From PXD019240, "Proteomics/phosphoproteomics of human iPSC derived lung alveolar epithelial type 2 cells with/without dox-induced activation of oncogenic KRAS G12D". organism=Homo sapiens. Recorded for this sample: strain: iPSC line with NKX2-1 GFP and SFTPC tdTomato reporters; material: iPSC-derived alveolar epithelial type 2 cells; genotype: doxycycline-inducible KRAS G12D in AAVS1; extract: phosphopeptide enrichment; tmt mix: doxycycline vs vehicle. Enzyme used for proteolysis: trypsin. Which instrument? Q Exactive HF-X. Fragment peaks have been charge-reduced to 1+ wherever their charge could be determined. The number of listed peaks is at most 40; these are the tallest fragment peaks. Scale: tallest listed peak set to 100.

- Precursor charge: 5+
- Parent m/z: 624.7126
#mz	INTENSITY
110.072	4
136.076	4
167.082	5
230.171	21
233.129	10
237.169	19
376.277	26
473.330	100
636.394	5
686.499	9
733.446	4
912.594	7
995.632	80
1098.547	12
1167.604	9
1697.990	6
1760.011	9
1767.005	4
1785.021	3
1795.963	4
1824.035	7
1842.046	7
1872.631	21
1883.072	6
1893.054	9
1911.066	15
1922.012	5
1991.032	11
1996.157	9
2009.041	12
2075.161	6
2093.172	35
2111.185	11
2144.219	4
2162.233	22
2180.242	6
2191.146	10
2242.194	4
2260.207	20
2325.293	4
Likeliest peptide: (+229.16)-VK(+229.16)PET(+79.97)PPRQSHSGS(+79.97)IS(+79.97)PYPK(+229.16)
Conf.: tentative
Alternative assignments: (+229.16)-VK(+229.16)PETPPRQS(+79.97)HSGS(+79.97)IS(+79.97)PYPK(+229.16) [doubtful]; (+229.16)-VK(+229.16)PET(+79.97)PPRQSHS(+79.97)GSIS(+79.97)PYPK(+229.16) [doubtful]
Localization is not certain.
Protein match: Serine/arginine repetitive matrix protein 2 (SRRM2, Q9UQ35); Residues: 979-998; Measured neutral mass: 3118.527 Da
Matched peaks under the best match:
473.330	y2
995.632	b5-H3PO4
376.277	y1
230.171	tag ion
237.169	y2++
2009.041	b14-H3PO4
686.499	b2
1842.046	b13-H3PO4
912.594	b4
1697.990	b11-H3PO4
636.394	y3
1922.012	b13-H2O
1795.963	b11
733.446	y4
110.072	H immonium
136.076	Y immonium
1785.021	b12-H3PO4